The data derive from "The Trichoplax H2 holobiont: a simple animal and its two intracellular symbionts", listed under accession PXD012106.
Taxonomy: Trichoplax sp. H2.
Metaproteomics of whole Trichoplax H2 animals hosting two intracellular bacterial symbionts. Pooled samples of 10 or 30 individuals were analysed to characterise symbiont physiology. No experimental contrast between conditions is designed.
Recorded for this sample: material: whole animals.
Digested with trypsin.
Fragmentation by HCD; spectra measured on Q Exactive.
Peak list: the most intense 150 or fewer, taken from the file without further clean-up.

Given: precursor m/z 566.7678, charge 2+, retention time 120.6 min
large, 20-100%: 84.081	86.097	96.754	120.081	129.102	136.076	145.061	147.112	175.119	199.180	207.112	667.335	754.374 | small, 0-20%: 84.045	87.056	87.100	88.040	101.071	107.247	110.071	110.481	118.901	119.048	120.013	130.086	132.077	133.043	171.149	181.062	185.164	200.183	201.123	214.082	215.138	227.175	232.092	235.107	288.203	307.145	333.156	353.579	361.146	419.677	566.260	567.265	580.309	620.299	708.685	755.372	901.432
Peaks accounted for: 175.12 is y(1) +R | 288.20 is y(2) +L | 580.31 is y(4) +YE | 667.34 is y(5) +S | 754.37 is y(6) +S | 901.43 is y(7) +F | 145.06 is b(2) +SG | 232.09 is b(3) +S | 214.08 is b(3)-H2O | 361.15 is b(4)-H2O | 207.11 is int SF-CO | 235.11 is int SF | 84.05 is immonium E-H2O | 86.10 is immonium L/I | 120.08 is immonium F | 136.08 is immonium Y | 87.10 is immonium L/I isotope | 755.37 is y(6) isotope
Possible identities:
* SGSFSSYELR, 99%
Calculated monoisotopic mass: 1131.5197 Da | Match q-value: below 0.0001 | Protein match: Calpain-3 (TRIADDRAFT_63582, B3RJS5) | Location: 601-610 | Observed mass: 1131.521 Da